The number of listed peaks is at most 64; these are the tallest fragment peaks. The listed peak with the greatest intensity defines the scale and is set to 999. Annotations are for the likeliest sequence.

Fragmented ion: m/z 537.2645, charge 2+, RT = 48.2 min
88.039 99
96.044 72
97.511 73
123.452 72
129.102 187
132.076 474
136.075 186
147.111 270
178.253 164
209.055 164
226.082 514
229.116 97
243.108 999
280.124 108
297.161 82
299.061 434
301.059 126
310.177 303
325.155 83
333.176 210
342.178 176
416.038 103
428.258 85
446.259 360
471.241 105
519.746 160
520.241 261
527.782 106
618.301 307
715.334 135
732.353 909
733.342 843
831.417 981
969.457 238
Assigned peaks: {"b2": 243.108, "y8": 831.417, "y7": 732.353, "b2-NH3": 226.082, "y4": 446.259, "y6": 618.301, "y1": 147.111, "y3": 333.176, "y1-H2O": 129.102, "b3": 342.178, "y7-NH3": 715.334, "y9-H2O++": 471.241, "imm D": 88.039, "int DL": 229.116, "b3-NH3": 325.155}
Possible sequences:
1. NQVNGDLGEK - very high
Modifications: none
Formula: C43H72N14O18
Theoretical neutral mass: 1072.5149 Da
Precursor mass error: -0.4 ppm
Share of listed intensity explained: 57%
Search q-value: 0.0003
Neutral mass: 1072.514 Da
Stretches of unproven order: N1-Q2, G5-D6, G8-E9

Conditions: Sample details: organism: Saccharomyces cerevisiae. The proteins underwent trypsin digestion. The experiment used HCD for fragmentation.